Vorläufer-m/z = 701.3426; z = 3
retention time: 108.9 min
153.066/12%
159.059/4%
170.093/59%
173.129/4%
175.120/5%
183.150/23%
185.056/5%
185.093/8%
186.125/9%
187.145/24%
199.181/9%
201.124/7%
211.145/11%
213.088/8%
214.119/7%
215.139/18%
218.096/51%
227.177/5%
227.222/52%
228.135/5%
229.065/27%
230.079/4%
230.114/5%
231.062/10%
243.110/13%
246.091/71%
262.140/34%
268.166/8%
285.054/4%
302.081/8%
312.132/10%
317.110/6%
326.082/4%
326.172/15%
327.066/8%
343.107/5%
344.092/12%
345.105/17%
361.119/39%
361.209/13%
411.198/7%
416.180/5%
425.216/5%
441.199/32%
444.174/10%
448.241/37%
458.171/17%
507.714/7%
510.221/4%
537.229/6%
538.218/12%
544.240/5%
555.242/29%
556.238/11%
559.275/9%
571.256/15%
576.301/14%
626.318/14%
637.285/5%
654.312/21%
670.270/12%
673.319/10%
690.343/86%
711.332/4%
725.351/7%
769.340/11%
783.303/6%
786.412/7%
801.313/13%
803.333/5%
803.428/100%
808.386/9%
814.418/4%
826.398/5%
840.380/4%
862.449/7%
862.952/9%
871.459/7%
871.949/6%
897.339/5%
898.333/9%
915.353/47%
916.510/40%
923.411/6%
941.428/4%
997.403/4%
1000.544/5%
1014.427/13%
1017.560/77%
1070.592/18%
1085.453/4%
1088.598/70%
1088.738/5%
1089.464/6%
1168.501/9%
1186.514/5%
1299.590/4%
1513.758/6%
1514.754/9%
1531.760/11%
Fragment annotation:
y2	262.140
y3	361.209
y4	448.241
y5	576.301
y6	690.343
y7	803.428
y8	916.510
y9	1017.560
y10	1088.598
y14	1531.760
y16^2	871.459
b2	246.091
b3	361.119
b4	458.171
b5	571.256
b7	801.313
b8	915.353
b9	1014.427
b10	1085.453
b11	1186.514
b12	1299.590
y5-NH3	559.275
y6-NH3	673.319
y10-H2O	1070.592
y14-H2O	1513.758
y15-NH3^2	814.418
y16-H2O^2	862.449
b2-NH3	229.065
b3-H2O	343.107
b3-NH3	344.092
b7-H2O	783.303
b8-H2O	897.339
b8-NH3	898.333
b9-NH3	997.403
b11-H2O	1168.501
a2	218.096
internal PL-CO	183.150
internal DP-CO	185.093
internal NV-CO	186.125
internal TL-CO	187.145
internal LL-CO	199.181
internal PL	211.145
internal DP	213.088
internal NV	214.119
internal TL	215.139
internal LL	227.177
internal LN	228.135
internal DN	230.079
internal N[Deamidated]D	231.062
internal NQ	243.110
internal DPL	326.172
internal N[Deamidated]DN	345.105
internal DPLN[Deamidated]	441.199
internal N[Deamidated]DNV	444.174
internal PLN[Deamidated]DN	555.242
internal PLN[Deamidated]DNV	654.312
y16-H2O^2 13C	862.952
y14-H2O 13C	1514.754
Top candidate: NMDPLN[Deamidated]DNVATLLNQSVDK
Reliability: 90%
Modified residues: deamidation on N6; Molecular formula: C87H144N24O34S; Calculated mass: 2100.9997 Da; Explained intensity: 76%; Backbone bonds with an ion: 15 of 18; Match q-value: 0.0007; Taxon: Danio rerio; Observed mass: 2101.006 Da

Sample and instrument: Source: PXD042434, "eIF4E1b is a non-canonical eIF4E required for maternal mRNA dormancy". organism=Danio rerio. The peptides come from proteins digested with trypsin. The spectra were recorded with HCD fragmentation.